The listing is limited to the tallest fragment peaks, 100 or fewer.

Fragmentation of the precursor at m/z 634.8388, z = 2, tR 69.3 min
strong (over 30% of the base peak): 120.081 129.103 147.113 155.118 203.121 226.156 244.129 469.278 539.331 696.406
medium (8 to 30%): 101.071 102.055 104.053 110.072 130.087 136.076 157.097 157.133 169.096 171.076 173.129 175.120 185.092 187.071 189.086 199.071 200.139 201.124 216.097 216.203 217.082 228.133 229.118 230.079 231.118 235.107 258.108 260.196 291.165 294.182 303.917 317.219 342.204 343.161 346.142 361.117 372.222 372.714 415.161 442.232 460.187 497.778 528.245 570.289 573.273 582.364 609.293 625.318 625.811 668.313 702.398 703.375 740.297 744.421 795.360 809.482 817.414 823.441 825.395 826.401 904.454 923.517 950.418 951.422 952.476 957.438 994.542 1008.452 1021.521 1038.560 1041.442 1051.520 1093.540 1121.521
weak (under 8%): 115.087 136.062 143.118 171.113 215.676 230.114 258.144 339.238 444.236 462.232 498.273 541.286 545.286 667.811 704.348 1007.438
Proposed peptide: VMDNLNLPKPQ (99%)
Monoisotopic mass: 1267.6595 Da | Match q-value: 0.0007 | Source protein: Persulfide dioxygenase ETHE1, mitochondrial (Ethe1, Q9DCM0) | Residues: 225-235 | Protein's organism: Mus musculus | Observed mass: 1267.663 Da | Stretches of unproven order: V1-M2, P10-Q11
Assignments: 244.129 = y(2) | 372.222 = y(3) | 469.278 = y(4) | 582.364 = y(5) | 696.406 = y(6) | 809.482 = y(7) | 923.517 = y(8) | 1038.560 = y(9) | 231.118 = b(2) | 346.142 = b(3) | 460.187 = b(4) | 573.273 = b(5) | 1021.521 = y(9)-17 | 203.121 = a(2) | 339.238 = internal LPK | 343.161 = internal DNL | 361.117 = internal MDN | 101.071 = imm Q | 104.053 = imm M

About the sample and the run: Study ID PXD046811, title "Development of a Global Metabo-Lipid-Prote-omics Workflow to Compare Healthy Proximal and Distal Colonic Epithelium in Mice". Biological source: Mus musculus. Conditions of this sample: genotype: wild type; health: healthy. The peptides come from proteins digested with trypsin. These are HCD spectra acquired on Q Exactive HF-X.